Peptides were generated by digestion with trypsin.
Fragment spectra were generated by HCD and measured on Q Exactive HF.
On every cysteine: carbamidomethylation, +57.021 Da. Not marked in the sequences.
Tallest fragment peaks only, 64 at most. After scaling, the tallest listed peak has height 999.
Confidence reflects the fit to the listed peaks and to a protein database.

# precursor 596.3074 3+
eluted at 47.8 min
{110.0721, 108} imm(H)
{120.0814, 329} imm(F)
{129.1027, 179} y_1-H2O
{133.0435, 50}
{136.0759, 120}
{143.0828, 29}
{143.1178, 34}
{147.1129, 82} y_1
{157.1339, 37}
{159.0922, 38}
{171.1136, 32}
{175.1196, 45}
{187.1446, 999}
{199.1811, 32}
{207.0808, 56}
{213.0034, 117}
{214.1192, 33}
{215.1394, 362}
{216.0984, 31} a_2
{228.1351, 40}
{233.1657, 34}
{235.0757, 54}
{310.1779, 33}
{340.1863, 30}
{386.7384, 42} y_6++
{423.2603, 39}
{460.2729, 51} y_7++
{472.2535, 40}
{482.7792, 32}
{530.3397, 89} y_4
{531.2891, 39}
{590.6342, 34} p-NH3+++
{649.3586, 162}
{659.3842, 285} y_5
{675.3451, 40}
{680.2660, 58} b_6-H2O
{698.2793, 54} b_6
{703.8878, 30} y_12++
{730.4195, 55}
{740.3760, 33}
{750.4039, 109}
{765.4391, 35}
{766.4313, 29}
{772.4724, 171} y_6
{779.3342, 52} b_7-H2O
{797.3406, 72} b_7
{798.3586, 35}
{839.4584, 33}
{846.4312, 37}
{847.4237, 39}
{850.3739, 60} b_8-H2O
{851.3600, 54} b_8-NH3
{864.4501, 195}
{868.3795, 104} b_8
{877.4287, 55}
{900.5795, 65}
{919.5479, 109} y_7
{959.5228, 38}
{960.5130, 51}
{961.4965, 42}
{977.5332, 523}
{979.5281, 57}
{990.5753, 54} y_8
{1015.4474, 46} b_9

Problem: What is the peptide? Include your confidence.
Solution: ENHTSEVAFIENLRK, 99%

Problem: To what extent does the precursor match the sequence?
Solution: Compared with the calculated m/z (596.3076), the error amounts to -0.3 ppm.

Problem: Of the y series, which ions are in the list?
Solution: y1, y4, y5, y6, y7, y8 and y12.